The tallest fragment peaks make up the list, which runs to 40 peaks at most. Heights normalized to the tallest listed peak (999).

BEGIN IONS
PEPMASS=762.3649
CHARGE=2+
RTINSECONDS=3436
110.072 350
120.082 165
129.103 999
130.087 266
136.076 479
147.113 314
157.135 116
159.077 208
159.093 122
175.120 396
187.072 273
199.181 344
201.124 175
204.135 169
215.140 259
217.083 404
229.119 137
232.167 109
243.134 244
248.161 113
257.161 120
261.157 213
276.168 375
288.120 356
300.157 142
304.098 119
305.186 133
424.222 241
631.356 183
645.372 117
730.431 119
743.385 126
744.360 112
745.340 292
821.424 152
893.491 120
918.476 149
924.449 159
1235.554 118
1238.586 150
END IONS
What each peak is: 129.103 (y(1)-H2O), 130.087 (y(1)-NH3), 136.076 (immonium Y), 147.113 (y(1)), 204.135 (y(2)), 215.140 (a(2)), 243.134 (b(2)), 261.157 (y(3)), 424.222 (y(4)), 924.449 (y(9))
Candidates:
* IEEDLSDNAIYGGK 90%
Mods: none
Share of listed intensity explained: 37%
Bonds covered: 6 of 13
Precursor neutral mass: 1522.715 Da
Order not fixed by the main ion series: I1-E2, E3-L5, S6-I10

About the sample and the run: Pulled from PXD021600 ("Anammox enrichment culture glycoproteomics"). Species listed for the study: Candidatus Kuenenia stuttgartensis and Candidatus Brocadia sapporoensis. Digestion was done with trypsin. Data were collected with HCD fragmentation on Q Exactive.